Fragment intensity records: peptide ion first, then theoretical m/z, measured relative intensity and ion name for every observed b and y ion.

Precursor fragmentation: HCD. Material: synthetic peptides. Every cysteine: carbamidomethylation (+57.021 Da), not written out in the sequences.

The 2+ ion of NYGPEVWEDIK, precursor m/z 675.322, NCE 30
| 147.11 | 14 | (y1)
| 260.20 | 22 | (y2)
| 278.11 | 38 | (b2)
| 335.14 | 11 | (b3)
| 375.22 | 7 | (y3)
| 504.27 | 13 | (y4)
| 508.26 | 22 | (y8²⁺)
| 536.77 | 8 | (y9²⁺)
| 690.35 | 39 | (y5)
| 789.41 | 17 | (y6)
| 918.46 | 8 | (y7)
| 1015.51 | 46 | (y8)
| 1072.53 | 100 | (y9)

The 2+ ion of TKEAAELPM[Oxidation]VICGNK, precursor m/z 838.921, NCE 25
| 147.11 | 4 | (y1)
| 230.15 | 25 | (b2)
| 261.16 | 2 | (y2)
| 318.18 | 7 | (y3)
| 359.19 | 16 | (b3)
| 430.23 | 12 | (b4)
| 467.73 | 2 | (y8²⁺)
| 478.21 | 21 | (y4)
| 501.27 | 15 | (b5)
| 591.29 | 11 | (y5)
| 630.31 | 22 | (b6)
| 690.36 | 5 | (y6)
| 724.35 | 2 | (y13²⁺)
| 743.39 | 72 | (b7)
| 765.87 | 2 | (b14²⁺)
| 788.40 | 8 | (y14²⁺)
| 837.40 | 3 | (y7)
| 840.45 | 2 | (b8)
| 934.45 | 100 | (y8)
| 987.48 | 1 | (b9)
| 1047.53 | 29 | (y9)
| 1086.55 | 6 | (b10)
| 1176.58 | 20 | (y10)
| 1199.63 | 10 | (b11)
| 1247.61 | 19 | (y11)
| 1318.65 | 19 | (y12)
| 1359.66 | 3 | (b12)
| 1447.69 | 25 | (y13)
| 1530.73 | 2 | (b14)

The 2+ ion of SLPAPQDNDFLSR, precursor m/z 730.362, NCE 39
| 175.12 | 26 | (y1)
| 201.12 | 21 | (b2)
| 262.15 | 20 | (y2)
| 298.18 | 13 | (b3)
| 375.24 | 17 | (y3)
| 497.73 | 2 | (y8²⁺)
| 522.30 | 85 | (y4)
| 546.26 | 50 | (y9²⁺)
| 581.78 | 1 | (y10²⁺)
| 637.33 | 16 | (y5)
| 751.37 | 63 | (y6)
| 866.40 | 87 | (y7)
| 994.46 | 59 | (y8)
| 1091.51 | 100 | (y9)
| 1162.55 | 19 | (y10)
| 1259.60 | 26 | (y11)

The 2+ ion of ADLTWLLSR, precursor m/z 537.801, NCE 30
| 175.12 | 7 | (y1)
| 187.07 | 14 | (b2)
| 262.15 | 20 | (y2)
| 300.16 | 17 | (b3)
| 337.70 | 5 | (y5²⁺)
| 375.24 | 32 | (y3)
| 388.23 | 3 | (y6²⁺)
| 401.20 | 19 | (b4)
| 444.77 | 2 | (y7²⁺)
| 488.32 | 62 | (y4)
| 587.28 | 3 | (b5)
| 674.40 | 100 | (y5)
| 700.37 | 1 | (b6)
| 775.45 | 76 | (y6)
| 888.53 | 18 | (y7)
| 1003.56 | 4 | (y8)

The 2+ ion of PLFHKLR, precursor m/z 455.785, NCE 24
| 175.12 | 19 | (y1)
| 211.14 | 46 | (b2)
| 277.18 | 7 | (y4²⁺)
| 288.20 | 8 | (y2)
| 350.72 | 56 | (y5²⁺)
| 358.21 | 17 | (b3)
| 407.26 | 39 | (y6²⁺)
| 416.30 | 19 | (y3)
| 553.36 | 50 | (y4)
| 700.43 | 100 | (y5)
| 736.45 | 8 | (b6)
| 813.51 | 26 | (y6)

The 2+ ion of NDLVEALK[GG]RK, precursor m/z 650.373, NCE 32
| 147.11 | 2 | (y1)
| 230.08 | 60 | (b2)
| 303.21 | 8 | (y2)
| 343.16 | 81 | (b3)
| 365.24 | 3 | (y5²⁺)
| 429.76 | 8 | (y6²⁺)
| 442.23 | 11 | (b4)
| 479.30 | 17 | (y7²⁺)
| 535.84 | 36 | (y8²⁺)
| 545.35 | 14 | (y3)
| 571.27 | 3 | (b5)
| 593.35 | 17 | (y9²⁺)
| 658.44 | 20 | (y4)
| 729.47 | 43 | (y5)
| 858.52 | 100 | (y6)
| 957.58 | 63 | (y7)
| 1070.67 | 12 | (y8)
| 1153.63 | 2 | (b9)
| 1185.69 | 2 | (y9)

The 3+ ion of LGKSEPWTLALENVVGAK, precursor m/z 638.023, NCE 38
| 147.11 | 38 | (y1)
| 171.11 | 4 | (b2)
| 218.15 | 14 | (y2)
| 275.17 | 92 | (y3)
| 299.21 | 15 | (b3)
| 306.67 | 4 | (b6²⁺)
| 374.24 | 93 | (y4)
| 399.71 | 7 | (b7²⁺)
| 450.23 | 15 | (b8²⁺)
| 473.31 | 24 | (y5)
| 515.28 | 43 | (b5)
| 587.35 | 62 | (y6)
| 612.34 | 17 | (b6)
| 699.39 | 8 | (y13²⁺)
| 716.39 | 96 | (y7)
| 798.41 | 25 | (b7)
| 829.48 | 99 | (y8)
| 871.48 | 4 | (y16²⁺)
| 883.48 | 8 | (b17²⁺)
| 899.46 | 45 | (b8)
| 900.51 | 100 | (y9)
| 1012.55 | 8 | (b9)
| 1013.60 | 25 | (y10)
| 1083.58 | 9 | (b10)
| 1114.65 | 11 | (y11)

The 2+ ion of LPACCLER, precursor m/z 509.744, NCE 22
| 175.12 | 3 | (y1)
| 211.14 | 6 | (b2)
| 282.18 | 2 | (b3)
| 404.68 | 4 | (y6²⁺)
| 453.20 | 100 | (y7²⁺)
| 577.28 | 3 | (y4)
| 737.31 | 5 | (y5)
| 808.34 | 15 | (y6)
| 844.37 | 2 | (b7)
| 905.40 | 7 | (y7)

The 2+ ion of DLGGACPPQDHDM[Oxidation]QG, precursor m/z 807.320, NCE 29
| 204.10 | 2 | (y2)
| 229.12 | 6 | (b2)
| 286.14 | 3 | (b3)
| 343.16 | 9 | (b4)
| 414.20 | 23 | (b5)
| 472.18 | 1 | (y8²⁺)
| 520.71 | 12 | (y9²⁺)
| 574.23 | 17 | (b6)
| 600.72 | 9 | (y10²⁺)
| 603.22 | 5 | (y5)
| 671.28 | 1 | (b7)
| 693.26 | 4 | (y13²⁺)
| 718.25 | 4 | (y6)
| 846.30 | 2 | (y7)
| 943.36 | 13 | (y8)
| 1040.41 | 100 | (y9)
| 1200.44 | 17 | (y10)
| 1271.48 | 3 | (y11)
| 1328.50 | 2 | (y12)
| 1385.52 | 4 | (y13)
| 1410.54 | 2 | (b13)

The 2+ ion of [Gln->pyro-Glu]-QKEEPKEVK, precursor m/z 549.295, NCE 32
| 147.11 | 56 | (y1)
| 240.13 | 51 | (b2)
| 246.18 | 25 | (y2)
| 369.18 | 27 | (b3)
| 375.22 | 15 | (y3)
| 426.71 | 10 | (b7²⁺)
| 429.73 | 16 | (y7²⁺)
| 476.24 | 9 | (b8²⁺)
| 498.22 | 30 | (b4)
| 600.37 | 100 | (y5)
| 729.41 | 10 | (y6)
| 852.41 | 23 | (b7)
| 858.46 | 15 | (y7)
| 951.48 | 51 | (b8)

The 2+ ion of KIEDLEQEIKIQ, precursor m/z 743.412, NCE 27
| 147.08 | 24 | (y1)
| 242.19 | 20 | (b2)
| 260.16 | 40 | (y2)
| 371.23 | 13 | (b3)
| 388.26 | 40 | (y3)
| 486.26 | 17 | (b4)
| 493.25 | 5 | (b8²⁺)
| 501.34 | 13 | (y4)
| 599.34 | 14 | (b5)
| 613.83 | 9 | (b10²⁺)
| 630.38 | 7 | (y5)
| 670.38 | 100 | (b11²⁺)
| 679.36 | 2 | (y11²⁺)
| 728.38 | 12 | (b6)
| 758.44 | 9 | (y6)
| 856.44 | 10 | (b7)
| 887.48 | 9 | (y7)
| 985.48 | 30 | (b8)
| 1000.57 | 6 | (y8)
| 1098.57 | 66 | (b9)
| 1115.59 | 8 | (y9)
| 1226.66 | 21 | (b10)
| 1244.64 | 14 | (y10)
| 1339.75 | 3 | (b11)
| 1357.72 | 6 | (y11)

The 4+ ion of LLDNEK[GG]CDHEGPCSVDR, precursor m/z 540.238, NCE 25
| 175.12 | 6 | (y1)
| 195.11 | 2 | (y3²⁺)
| 227.18 | 18 | (b2)
| 238.63 | 2 | (y4²⁺)
| 290.15 | 14 | (y2)
| 342.20 | 2 | (b3)
| 367.17 | 7 | (y6²⁺)
| 389.21 | 18 | (y3)
| 395.68 | 1 | (y7²⁺)
| 414.22 | 1 | (b6²⁺)
| 475.87 | 1 | (b11³⁺)
| 476.25 | 52 | (y4)
| 508.22 | 3 | (b12³⁺)
| 525.22 | 2 | (y12³⁺)
| 528.73 | 4 | (y9²⁺)
| 561.57 | 2 | (b13³⁺)
| 568.24 | 3 | (y13³⁺)
| 585.29 | 2 | (b5)
| 586.24 | 4 | (y10²⁺)
| 606.25 | 10 | (y14³⁺)
| 636.28 | 9 | (y5)
| 644.59 | 100 | (y15³⁺)
| 666.26 | 25 | (y11²⁺)
| 682.29 | 63 | (y16³⁺)
| 684.80 | 2 | (b10²⁺)
| 713.31 | 12 | (b11²⁺)
| 733.33 | 3 | (y6)
| 761.83 | 5 | (b12²⁺)
| 787.33 | 10 | (y12²⁺)
| 790.35 | 6 | (y7)
| 827.43 | 1 | (b6)
| 841.85 | 4 | (b13²⁺)
| 851.85 | 7 | (y13²⁺)
| 885.36 | 3 | (b14²⁺)
| 908.87 | 3 | (y14²⁺)
| 919.39 | 2 | (y8)
| 966.38 | 2 | (y15²⁺)

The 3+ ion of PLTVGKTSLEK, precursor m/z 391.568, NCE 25
| 147.11 | 23 | (y1)
| 211.14 | 30 | (b2)
| 276.16 | 10 | (y2)
| 289.16 | 6 | (y5²⁺)
| 298.69 | 3 | (b6²⁺)
| 312.19 | 15 | (b3)
| 349.22 | 3 | (b7²⁺)
| 353.21 | 4 | (y6²⁺)
| 381.72 | 15 | (y7²⁺)
| 389.24 | 9 | (y3)
| 392.73 | 2 | (b8²⁺)
| 411.26 | 6 | (b4)
| 431.26 | 21 | (y8²⁺)
| 449.27 | 1 | (b9²⁺)
| 468.28 | 4 | (b5)
| 476.27 | 32 | (y4)
| 481.78 | 100 | (y9²⁺)
| 513.80 | 4 | (b10²⁺)
| 538.32 | 67 | (y10²⁺)
| 577.32 | 45 | (y5)
| 596.38 | 7 | (b6)
| 705.41 | 3 | (y6)
| 762.44 | 50 | (y7)
| 784.46 | 1 | (b8)
| 861.50 | 11 | (y8)
| 897.54 | 1 | (b9)
| 962.55 | 3 | (y9)